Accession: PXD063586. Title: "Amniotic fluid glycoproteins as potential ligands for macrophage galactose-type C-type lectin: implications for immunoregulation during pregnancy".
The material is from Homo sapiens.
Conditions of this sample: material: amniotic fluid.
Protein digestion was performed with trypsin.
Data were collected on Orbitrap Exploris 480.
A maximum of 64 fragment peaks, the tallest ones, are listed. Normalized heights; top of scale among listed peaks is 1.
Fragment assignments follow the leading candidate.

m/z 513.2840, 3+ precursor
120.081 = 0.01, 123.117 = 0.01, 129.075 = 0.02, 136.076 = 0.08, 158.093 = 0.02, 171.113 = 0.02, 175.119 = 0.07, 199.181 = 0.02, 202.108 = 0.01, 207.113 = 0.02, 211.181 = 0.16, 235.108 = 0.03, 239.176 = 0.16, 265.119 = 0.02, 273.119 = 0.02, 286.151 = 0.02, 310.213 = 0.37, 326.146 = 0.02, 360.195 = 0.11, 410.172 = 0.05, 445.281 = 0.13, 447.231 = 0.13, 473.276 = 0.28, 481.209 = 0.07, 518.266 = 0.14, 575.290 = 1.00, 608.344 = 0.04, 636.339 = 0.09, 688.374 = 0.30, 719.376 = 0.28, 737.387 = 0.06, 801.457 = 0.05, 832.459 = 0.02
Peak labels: 175.119 -> y_1 +R, 360.195 -> y_3 +GQ, 447.231 -> y_4 +S, 518.266 -> y_5 +A, 575.290 -> y_6 +G, 688.374 -> y_7 +I, 801.457 -> y_8 +L, 239.176 -> b_2 +[+26.0157]-LV, 310.213 -> b_3 +A, 473.276 -> b_4 +Y, 636.339 -> b_5 +Y, 737.387 -> b_6 +T, 158.093 -> y_1-NH3, 286.151 -> y_2-NH3, 719.376 -> b_6-H2O, 832.459 -> b_7-H2O, 211.181 -> a_2, 445.281 -> a_4, 608.344 -> a_5, 171.113 -> int. VA, 207.113 -> int. AY-CO, 235.108 -> int. AY, 265.119 -> int. YT, 273.119 -> int. SGQ, 136.076 -> imm(Y)
Top hit: [+26.0157]-LVAYYTLIGASGQR
Assignment confidence: 90%
Precursor error: +0.1 ppm
Intensity explained: 94%
Bonds covered: 11 of 13
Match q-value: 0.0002
Source protein: Complement C3 (C3, P01024)
Position in protein: 531-544
Taxon: Homo sapiens
Residues the ladder does not order: L1-V2, G12-Q13